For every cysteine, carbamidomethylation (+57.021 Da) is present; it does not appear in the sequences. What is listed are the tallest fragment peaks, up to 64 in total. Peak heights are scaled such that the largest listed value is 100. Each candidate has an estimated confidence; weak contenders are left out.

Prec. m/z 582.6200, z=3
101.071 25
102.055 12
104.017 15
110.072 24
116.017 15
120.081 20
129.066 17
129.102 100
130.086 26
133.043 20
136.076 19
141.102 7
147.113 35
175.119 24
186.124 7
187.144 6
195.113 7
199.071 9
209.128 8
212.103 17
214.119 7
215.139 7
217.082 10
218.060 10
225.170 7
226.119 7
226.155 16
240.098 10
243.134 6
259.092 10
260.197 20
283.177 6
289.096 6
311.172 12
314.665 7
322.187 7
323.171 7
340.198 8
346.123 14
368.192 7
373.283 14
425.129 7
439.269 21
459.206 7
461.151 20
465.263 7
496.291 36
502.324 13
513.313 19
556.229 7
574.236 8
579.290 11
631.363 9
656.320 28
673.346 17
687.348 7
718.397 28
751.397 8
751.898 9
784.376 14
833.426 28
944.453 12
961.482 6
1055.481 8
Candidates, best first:
  KPNVGCQQDSEELLK selected as M+1 | 85%
Calculated mass: 1743.8461 Da; Explained intensity: 60%; Bond coverage: 13 of 14; Taxon: Homo sapiens; Observed mass: 1744.838 Da (M+1 peak)
Fragment matches: 147.11 is y1 | 260.20 is y2 | 373.28 is y3 | 187.14 is y3(2+) | 502.32 is y4 | 631.36 is y5 | 718.40 is y6 | 833.43 is y7 | 961.48 is y8 | 226.16 is b2 | 340.20 is b3 | 439.27 is b4 | 496.29 is b5 | 656.32 is b6 | 784.38 is b7 | 129.10 is y1-18 | 130.09 is y1-17 | 944.45 is y8-17 | 209.13 is b2-17 | 322.19 is b3-18 | 323.17 is b3-17 | 311.17 is internal PNV | 346.12 is internal SEE | 368.19 is internal PNVG | 459.21 is internal SEEL | 461.15 is internal DSEE | 101.07 is imm Q | 102.06 is imm E | 133.04 is imm C(cam)

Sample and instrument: Species sampled: Homo sapiens. The sample: material: primary fibroblasts; treatment: untreated control; extract: cytoplasmic fraction; method: LC-MS/MS data-dependent, Q Exactive, label-free. The digesting enzyme was trypsin. The fragmentation method was HCD.